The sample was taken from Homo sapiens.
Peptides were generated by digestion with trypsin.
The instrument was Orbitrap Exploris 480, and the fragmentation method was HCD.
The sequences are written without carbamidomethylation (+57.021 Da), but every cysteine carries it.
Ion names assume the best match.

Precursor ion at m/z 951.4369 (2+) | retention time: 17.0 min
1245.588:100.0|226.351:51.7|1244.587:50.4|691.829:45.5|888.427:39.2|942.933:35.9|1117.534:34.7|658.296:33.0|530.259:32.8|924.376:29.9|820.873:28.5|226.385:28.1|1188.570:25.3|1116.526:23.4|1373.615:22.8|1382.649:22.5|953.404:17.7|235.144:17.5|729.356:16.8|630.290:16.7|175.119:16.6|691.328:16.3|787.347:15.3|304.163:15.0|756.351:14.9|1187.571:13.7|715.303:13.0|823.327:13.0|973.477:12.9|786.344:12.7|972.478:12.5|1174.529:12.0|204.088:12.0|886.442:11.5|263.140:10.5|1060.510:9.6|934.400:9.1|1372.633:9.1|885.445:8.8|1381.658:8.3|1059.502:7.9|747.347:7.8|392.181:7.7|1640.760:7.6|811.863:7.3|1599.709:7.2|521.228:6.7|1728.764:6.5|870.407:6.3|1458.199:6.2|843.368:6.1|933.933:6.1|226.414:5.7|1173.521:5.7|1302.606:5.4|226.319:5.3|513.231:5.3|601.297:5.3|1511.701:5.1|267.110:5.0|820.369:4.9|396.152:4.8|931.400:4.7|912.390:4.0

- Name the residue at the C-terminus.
  R, that is, arginine.

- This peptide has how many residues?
  The peptide has 19 residues.

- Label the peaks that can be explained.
  175.119 -> y1 +R | 304.163 -> y2 +E | 530.259 -> y4 +PE | 601.297 -> y5 +A | 729.356 -> y7 +AG | 885.445 -> y9 +GV | 972.478 -> y10 +S | 1059.502 -> y11 +S | 1116.526 -> y12 +G | 1187.571 -> y13 +A | 1244.587 -> y14 +G | 1381.658 -> y15 +H | 691.328 -> y15^2 | 820.369 -> y17^2 +EE | 263.140 -> b2 +YV | 392.181 -> b3 +E | 521.228 -> b4 +E | 715.303 -> b6 +HG | 786.344 -> b7 +A | 843.368 -> b8 +G | 1173.521 -> b12 | 1372.633 -> b15 +AGA | 513.231 -> y4-NH3 | 747.347 -> y16-NH3^2 | 811.863 -> y17-NH3^2 | 912.390 -> b9-H2O | 235.144 -> a2 | 942.933 -> parent-NH3^2 | 396.152 -> int. EEH | 973.477 -> y10 13C | 1060.510 -> y11 13C

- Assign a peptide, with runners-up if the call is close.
  YVEEHGAGSSGVAGAPEER
How sure: 99%
Close rivals: n/a

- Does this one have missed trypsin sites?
  No missed sites.